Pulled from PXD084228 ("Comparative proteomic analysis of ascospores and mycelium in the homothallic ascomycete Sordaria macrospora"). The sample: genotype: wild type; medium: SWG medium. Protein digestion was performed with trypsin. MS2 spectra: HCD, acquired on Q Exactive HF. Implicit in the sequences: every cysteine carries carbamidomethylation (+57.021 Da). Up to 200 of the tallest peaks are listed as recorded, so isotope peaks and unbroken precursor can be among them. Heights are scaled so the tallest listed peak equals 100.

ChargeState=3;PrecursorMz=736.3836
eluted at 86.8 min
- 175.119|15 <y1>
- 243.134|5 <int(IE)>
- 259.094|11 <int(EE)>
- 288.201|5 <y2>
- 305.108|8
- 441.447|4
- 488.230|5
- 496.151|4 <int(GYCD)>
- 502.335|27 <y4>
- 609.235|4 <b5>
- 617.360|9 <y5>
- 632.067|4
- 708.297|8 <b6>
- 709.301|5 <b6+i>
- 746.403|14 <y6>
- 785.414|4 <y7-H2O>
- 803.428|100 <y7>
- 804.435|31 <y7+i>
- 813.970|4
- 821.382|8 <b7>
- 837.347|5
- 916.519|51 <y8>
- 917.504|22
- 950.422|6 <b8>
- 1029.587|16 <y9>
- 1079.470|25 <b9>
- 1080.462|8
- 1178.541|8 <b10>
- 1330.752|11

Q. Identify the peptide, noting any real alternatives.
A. LGYCDVIEEVIIGEDTLIR, confident, 99%

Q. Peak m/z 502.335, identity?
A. The signal at m/z 502.335 is annotated y4: the last 4 residues (TLIR), charge 1+.

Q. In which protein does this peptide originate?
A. CCT-beta (SMACR_03648, A0A8S9A137), residues 295 to 313.

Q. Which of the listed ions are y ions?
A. y1, y2, y4, y5, y6, y7, y8 and y9.